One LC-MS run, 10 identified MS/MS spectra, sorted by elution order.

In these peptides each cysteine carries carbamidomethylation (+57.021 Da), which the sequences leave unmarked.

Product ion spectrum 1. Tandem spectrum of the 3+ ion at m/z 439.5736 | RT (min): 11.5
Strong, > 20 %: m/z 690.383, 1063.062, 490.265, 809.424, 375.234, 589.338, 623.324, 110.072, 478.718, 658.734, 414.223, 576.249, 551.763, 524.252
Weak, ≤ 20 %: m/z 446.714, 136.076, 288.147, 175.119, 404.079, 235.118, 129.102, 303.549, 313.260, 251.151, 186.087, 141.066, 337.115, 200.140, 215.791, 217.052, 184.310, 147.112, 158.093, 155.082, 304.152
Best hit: ALHPAHTVDSIR - 0.90
Elemental formula: C57H93N19O17 | Bond coverage: 5 of 11
Explained peaks:
  110.072 H immonium
  158.093 y1-NH3
  175.119 y1
  235.118 HP internal
  251.151 LH internal
  375.234 y3
  414.223 b8++
  490.265 y4
  589.338 y5
  690.383 y6
  809.424 y7-H2O

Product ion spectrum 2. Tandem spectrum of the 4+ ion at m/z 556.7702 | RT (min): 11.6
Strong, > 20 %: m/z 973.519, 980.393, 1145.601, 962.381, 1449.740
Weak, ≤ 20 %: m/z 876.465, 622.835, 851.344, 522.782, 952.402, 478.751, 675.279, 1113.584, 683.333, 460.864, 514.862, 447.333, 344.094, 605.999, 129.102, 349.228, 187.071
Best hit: EYREDTGEVTAPGASQTTRR - 0.90
Elemental formula: C90H146N30O36 | Bond coverage: 6 of 19
Explained peaks:
  187.071 GE internal
  478.751 y9-NH3++
  522.782 y10++
  622.835 y12++
  675.279 b5-H2O
  851.344 b7
  876.465 y8
  952.402 a8
  962.381 b8-H2O
  973.519 y9
  980.393 b8
  1145.601 y11

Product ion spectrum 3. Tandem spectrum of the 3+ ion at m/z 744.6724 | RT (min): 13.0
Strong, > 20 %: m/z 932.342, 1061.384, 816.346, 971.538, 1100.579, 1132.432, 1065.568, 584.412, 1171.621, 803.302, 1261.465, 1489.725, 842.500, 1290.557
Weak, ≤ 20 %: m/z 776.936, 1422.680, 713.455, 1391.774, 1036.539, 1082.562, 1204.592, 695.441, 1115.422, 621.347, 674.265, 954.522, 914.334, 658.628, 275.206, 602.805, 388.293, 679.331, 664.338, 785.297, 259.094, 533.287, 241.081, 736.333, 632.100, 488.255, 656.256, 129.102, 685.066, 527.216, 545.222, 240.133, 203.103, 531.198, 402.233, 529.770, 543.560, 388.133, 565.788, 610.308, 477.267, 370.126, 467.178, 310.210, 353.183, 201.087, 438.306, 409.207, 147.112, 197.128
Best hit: KADDDEEEEAEEEEPVIKK - 0.99
Elemental formula: C92H146N22O42 | Bond coverage: 13 of 18 | Protein match: RRM domain-containing protein (CHLRE_06g275100v5, A0A2K3DNK6)
Explained peaks:
  129.102 y1-H2O
  147.112 y1
  197.128 PV internal
  201.087 EA internal
  241.081 EE-H2O internal
  259.094 EE internal
  275.206 y2
  310.210 PVI internal
  370.126 EEE-H2O internal
  388.133 EEE internal
  388.293 y3
  438.306 PVIK internal
  477.267 y8-H2O++
  527.216 b5-H2O
  531.198 b9++
  545.222 b5
  584.412 y5
  656.256 b6-H2O
  674.265 b6
  695.441 y6-H2O
  713.455 y6
  785.297 b7-H2O
  803.302 b7
  842.500 y7
  914.334 b8-H2O
  932.342 b8
  954.522 y8-NH3
  971.538 y8
  1061.384 b9
  1082.562 y9-H2O
  1100.579 y9
  1115.422 b10-NH3
  1132.432 b10
  1171.621 y10
  1261.465 b11

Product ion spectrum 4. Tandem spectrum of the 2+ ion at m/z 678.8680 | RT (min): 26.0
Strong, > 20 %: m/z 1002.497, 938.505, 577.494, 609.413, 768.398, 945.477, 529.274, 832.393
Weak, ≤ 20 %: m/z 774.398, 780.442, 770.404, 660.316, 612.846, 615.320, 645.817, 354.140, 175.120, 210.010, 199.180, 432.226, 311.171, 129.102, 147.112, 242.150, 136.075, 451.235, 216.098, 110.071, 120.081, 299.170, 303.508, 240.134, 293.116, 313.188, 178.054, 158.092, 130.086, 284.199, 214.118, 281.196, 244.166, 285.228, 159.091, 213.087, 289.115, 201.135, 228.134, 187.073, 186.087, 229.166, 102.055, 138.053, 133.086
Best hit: ILQGLGVM[Oxidation]PGAER - 0.95
Elemental formula: C58H101N17O18S | Bond coverage: 6 of 12
Explained peaks:
  102.055 E immonium
  158.092 y1-NH3
  175.120 y1
  199.180 a2
  228.134 GLG internal
  299.170 LQG internal
  432.226 y4
  529.274 y5
  768.398 y8-CH4SO
  832.393 y8
  938.505 y10-CH4SO
  945.477 y9
  1002.497 y10

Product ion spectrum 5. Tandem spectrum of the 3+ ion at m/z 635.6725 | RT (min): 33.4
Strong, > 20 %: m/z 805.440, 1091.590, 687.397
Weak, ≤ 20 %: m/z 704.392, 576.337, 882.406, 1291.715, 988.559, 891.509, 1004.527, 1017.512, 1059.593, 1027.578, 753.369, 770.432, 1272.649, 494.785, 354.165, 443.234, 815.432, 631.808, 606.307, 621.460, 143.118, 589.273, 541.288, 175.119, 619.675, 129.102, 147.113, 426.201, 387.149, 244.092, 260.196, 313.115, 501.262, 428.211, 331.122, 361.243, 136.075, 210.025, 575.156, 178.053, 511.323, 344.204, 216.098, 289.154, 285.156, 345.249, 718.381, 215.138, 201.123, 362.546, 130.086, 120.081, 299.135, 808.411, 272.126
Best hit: AVNESISLSGIM[Oxidation]PSDKIK - 0.90
Elemental formula: C81H141N21O29S | Bond coverage: 7 of 17
Explained peaks:
  129.102 y1-H2O
  130.086 y1-NH3
  143.118 a2
  147.113 y1
  260.196 y2
  285.156 b3
  344.204 y6++
  687.397 y6
  1004.527 y9
  1027.578 y10-CH4SO
  1091.590 y10
  1291.715 y12

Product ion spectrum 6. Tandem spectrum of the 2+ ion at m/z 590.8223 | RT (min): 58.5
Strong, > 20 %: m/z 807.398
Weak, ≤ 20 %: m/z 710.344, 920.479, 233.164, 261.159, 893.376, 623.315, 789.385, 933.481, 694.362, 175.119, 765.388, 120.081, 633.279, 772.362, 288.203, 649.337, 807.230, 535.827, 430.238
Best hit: LFLPSGLYDR - 0.99
Elemental formula: C56H85N13O15 | Bond coverage: 5 of 9 | Protein match: Chlorophyll a-b binding protein, chloroplastic (lhcb5, Q9FEK6)
Explained peaks:
  120.081 F immonium
  175.119 y1
  233.164 a2
  261.159 b2
  623.315 y5
  710.344 y6
  789.385 y7-H2O
  807.398 y7
  920.479 y8

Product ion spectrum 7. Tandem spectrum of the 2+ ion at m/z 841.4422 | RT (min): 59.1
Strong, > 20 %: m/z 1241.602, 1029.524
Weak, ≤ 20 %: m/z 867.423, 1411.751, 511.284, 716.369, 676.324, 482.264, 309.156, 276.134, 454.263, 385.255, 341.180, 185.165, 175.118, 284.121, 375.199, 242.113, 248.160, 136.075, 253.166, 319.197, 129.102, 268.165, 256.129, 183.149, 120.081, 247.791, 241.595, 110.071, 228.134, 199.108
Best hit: LVLDPDALEEQAAAAR - 0.85
Elemental formula: C72H120N20O26 | Bond coverage: 4 of 15 | Protein match: Exoribonuclease phosphorolytic domain-containing protein (CHLRE_14g624500v5, A0A2K3CY88)
Explained peaks:
  175.118 y1
  185.165 a2
  716.369 y7
  1029.524 y10
  1241.602 y12

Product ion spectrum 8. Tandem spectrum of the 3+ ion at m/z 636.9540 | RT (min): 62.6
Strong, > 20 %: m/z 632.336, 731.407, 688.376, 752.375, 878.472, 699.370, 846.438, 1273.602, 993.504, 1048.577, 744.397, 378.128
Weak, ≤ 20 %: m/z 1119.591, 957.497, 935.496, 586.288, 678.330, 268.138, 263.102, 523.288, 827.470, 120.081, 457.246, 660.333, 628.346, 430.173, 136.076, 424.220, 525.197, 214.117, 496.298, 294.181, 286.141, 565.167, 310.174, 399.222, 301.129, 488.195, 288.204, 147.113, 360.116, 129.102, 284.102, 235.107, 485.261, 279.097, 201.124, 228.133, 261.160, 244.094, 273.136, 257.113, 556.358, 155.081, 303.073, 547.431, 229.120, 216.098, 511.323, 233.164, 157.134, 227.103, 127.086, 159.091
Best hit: YHEGMTESQFLEYFK - 0.99
Elemental formula: C88H121N19O27S | Bond coverage: 8 of 14 | Protein match: Glycine cleavage system P protein (CHLRE_12g534800v5, A8IVM9)
Explained peaks:
  120.081 F immonium
  129.102 y1-H2O
  136.076 Y immonium
  147.113 y1
  273.136 a2
  294.181 y2
  301.129 b2
  430.173 b3
  457.246 y3
  586.288 y4
  699.370 y5
  846.438 y6
  1273.602 y10-H2O

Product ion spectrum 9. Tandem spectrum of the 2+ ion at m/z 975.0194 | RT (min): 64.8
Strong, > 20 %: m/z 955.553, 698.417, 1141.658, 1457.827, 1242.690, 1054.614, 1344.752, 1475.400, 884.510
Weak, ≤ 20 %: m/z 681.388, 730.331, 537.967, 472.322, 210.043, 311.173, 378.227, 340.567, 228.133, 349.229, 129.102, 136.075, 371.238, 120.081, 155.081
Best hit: INTYNTTSVASVPEALLR - 0.90
Elemental formula: C85H141N23O29 | Bond coverage: 8 of 17 | Protein match: Uroporphyrinogen-III synthase (CHLRE_09g409100v5, A0A2K3DFI1)
Explained peaks:
  136.075 Y immonium
  228.133 b2
  311.173 b3-H2O
  472.322 y4
  681.388 y6-NH3
  698.417 y6
  884.510 y8
  955.553 y9
  1054.614 y10
  1141.658 y11
  1242.690 y12

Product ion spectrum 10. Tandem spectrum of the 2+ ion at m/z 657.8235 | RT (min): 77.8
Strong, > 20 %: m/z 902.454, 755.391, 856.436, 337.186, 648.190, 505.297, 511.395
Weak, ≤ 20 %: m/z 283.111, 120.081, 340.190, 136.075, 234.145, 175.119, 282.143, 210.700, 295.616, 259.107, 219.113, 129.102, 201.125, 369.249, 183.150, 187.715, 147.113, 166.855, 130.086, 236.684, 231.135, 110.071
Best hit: [Gln->pyro-Glu]-QIGMFSYTGLSK - 0.99
Elemental formula: C60H91N13O18S | Bond coverage: 6 of 11 | Protein match: Aspartate aminotransferase (CHLRE_09g387726v5, A8J129)
Explained peaks:
  120.081 F immonium
  129.102 y1-H2O
  130.086 y1-NH3
  136.075 Y immonium
  147.113 y1
  201.125 LS internal
  234.145 y2
  282.143 b3
  505.297 y5
  755.391 y7
  902.454 y8

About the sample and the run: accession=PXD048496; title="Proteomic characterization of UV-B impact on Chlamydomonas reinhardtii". Species: Chlamydomonas reinhardtii. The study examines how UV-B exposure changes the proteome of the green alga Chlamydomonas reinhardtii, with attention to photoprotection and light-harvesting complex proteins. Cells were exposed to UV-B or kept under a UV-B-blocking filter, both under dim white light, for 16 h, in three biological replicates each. Conditions of this sample: material: cells, membrane-enriched pellet; treatment: UV-B; time: 16 h; medium: High Salt Medium. Cleaved with trypsin. Measurements were performed with Q Exactive HF as the instrument.